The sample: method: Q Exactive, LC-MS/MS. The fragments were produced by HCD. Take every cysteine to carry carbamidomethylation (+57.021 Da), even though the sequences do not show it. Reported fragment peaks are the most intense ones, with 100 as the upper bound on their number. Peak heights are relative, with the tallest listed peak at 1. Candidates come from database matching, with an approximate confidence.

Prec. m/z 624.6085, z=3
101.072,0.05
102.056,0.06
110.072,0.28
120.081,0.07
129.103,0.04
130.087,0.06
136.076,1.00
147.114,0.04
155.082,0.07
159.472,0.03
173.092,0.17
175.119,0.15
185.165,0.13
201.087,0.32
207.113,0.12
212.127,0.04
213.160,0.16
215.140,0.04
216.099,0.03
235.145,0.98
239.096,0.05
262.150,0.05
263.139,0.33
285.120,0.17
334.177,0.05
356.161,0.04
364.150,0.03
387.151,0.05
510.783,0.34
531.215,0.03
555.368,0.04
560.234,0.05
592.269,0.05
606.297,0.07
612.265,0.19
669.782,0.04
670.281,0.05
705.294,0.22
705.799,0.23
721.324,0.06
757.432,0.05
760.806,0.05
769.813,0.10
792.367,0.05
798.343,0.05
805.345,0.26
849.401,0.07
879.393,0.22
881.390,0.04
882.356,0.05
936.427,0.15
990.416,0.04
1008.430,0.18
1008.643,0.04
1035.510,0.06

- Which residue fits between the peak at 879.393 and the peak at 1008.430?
  The peaks are 129.037 apart, matching glutamate (E) with residue mass 129.043.

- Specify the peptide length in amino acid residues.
  Its length is 17 residues.

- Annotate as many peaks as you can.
  - y2+, 285.12
- y3+, 356.16
- y5+, 606.30
- y6+, 721.32
- y7+, 792.37
- y8+, 879.39
- y9+, 1008.43
- y11++, 612.27
- y12++, 669.78
- y13++, 705.29
- y14++, 769.81
- y15++, 805.35
- b2+, 263.14
- b3+, 334.18
- y9-H2O+, 990.42
- y10-NH3++, 560.23
- y14-H2O++, 760.81
- a2+, 235.15
- internal AE-CO, 173.09
- internal AE, 201.09
- internal SQ, 216.10
- internal YAE, 364.15
- internal AEAD, 387.15
- immonium Q, 101.07
- immonium E, 102.06
- immonium H, 110.07
- immonium Y, 136.08
- y12++ 13C, 670.28
- y13++ 13C, 705.80

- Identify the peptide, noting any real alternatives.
  VYAEADSQESADHLAHE
Conf.: almost certain, 99%
Competing matches: n/a